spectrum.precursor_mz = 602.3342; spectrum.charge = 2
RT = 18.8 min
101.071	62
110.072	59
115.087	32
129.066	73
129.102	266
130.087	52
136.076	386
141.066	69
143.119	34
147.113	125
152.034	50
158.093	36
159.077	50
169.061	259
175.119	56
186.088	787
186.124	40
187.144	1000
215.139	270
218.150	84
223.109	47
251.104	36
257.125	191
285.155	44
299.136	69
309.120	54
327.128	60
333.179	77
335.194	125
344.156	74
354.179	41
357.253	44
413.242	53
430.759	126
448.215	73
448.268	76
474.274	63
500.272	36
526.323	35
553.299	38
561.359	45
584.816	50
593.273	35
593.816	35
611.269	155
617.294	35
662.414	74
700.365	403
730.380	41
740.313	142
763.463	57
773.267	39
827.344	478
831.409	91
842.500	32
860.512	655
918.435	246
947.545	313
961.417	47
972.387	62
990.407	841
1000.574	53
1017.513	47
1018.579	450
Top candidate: GQASPTTLISTK
Certainty: 0.99
Not ruled out: n/a
Modifications: none
Formula: C51H90N14O19
Calculated mass: 1202.6507 Da
Precursor mass error: +2.6 ppm
Matched intensity: 42%
Bonds covered: 8 of 11
Protein match: Oxidoreductase family member subunit beta (MMP0305, Q6M0G6)
Location: 129-140
Precursor neutral mass: 1202.654 Da
Stretches of unproven order: G1-Q2, S10-T11
Ion assignments: 101.071: immonium Q; 129.102: y1-H2O; 130.087: y1-NH3; 147.113: y1; 158.093: a2; 169.061: b2-NH3; 186.088: b2; 257.125: b3; 327.128: b4-NH3; 335.194: y3; 344.156: b4; 413.242: int. PTTL; 430.759: y8^2+; 474.274: y9^2+; 526.323: int. PTTLI; 561.359: y5; 593.816: p-NH3^2+; 662.414: y6; 763.463: y7; 842.500: y8-H2O; 860.512: y8; 947.545: y9; 1000.574: y10-H2O; 1018.579: y10
Likely interfering peptide: TLYSEYDDAK (2+), giving 215.139: b2; 218.150: y2; 333.179: y3; 611.269: y5; 740.313: y6; 827.344: y7; 990.407: y8

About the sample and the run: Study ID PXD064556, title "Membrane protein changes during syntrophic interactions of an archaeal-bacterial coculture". Species listed for the study: Nitratidesulfovibrio vulgaris str. Hildenborough and Methanococcus maripaludis S2. Sample conditions: treatment: monoculture; material: whole cells; medium: CCMA medium, anaerobic, 37 °C; time: stationary phase. The digestion used trypsin. Spectra were acquired by HCD fragmentation; the instrument was Orbitrap Exploris 480.